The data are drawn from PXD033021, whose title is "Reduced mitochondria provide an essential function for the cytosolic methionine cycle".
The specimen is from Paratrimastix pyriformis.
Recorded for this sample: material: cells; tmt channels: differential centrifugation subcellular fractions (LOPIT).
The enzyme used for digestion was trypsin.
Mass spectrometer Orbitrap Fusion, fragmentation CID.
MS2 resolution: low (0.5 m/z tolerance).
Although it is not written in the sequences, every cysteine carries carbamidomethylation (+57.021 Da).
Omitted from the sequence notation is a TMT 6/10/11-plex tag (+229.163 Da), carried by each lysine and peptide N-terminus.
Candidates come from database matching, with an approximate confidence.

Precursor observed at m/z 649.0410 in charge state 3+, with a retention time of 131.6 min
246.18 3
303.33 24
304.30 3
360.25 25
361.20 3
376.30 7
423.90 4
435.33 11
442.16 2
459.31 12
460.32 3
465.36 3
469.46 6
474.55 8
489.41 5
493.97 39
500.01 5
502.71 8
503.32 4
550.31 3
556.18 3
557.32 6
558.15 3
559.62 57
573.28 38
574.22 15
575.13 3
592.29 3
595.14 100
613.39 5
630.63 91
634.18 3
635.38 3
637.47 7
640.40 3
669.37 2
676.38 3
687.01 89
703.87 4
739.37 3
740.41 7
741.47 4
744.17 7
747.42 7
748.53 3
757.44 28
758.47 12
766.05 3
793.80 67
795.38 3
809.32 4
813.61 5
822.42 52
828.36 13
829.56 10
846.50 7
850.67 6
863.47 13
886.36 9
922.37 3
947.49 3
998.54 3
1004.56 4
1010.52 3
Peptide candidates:
- FTPTAVTGLAALNVGGAR (99%)
Monoisotopic mass: 1944.0996 Da; Share of listed intensity explained: 79%; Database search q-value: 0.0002; From protein: Anaphase-promoting complex subunit 1 (PAPYR_4389, A0ABQ8UK94); Residues: 238-255; Precursor neutral mass: 1944.101 Da
Peak annotations: 246.18 [y2] | 303.33 [y3] | 360.25 [y4] | 361.20 [y4 isotope] | 459.31 [y5] | 474.55 [b7(2+)] | 502.71 [b8(2+)] | 557.32 [b3-H2O] | 558.15 [b3-H2O isotope] | 559.62 [b9(2+)] | 573.28 [y6] | 574.22 [y6 isotope] | 595.14 [b10(2+)] | 630.63 [b11(2+)] | 635.38 [y14(2+)] | 669.37 [y7-NH3] | 676.38 [b4] | 687.01 [b12(2+)] | 740.41 [y8-NH3] | 741.47 [y8-NH3 isotope] | 747.42 [b5] | 748.53 [b5 isotope] | 757.44 [y8] | 758.47 [y8 isotope] | 793.80 [b14(2+)] | 822.42 [b15(2+)] | 828.36 [y9 or b6-H2O] | 846.50 [b6] | 886.36 [b17(2+)] | 947.49 [b7] | 998.54 [y11] | 1004.56 [b8]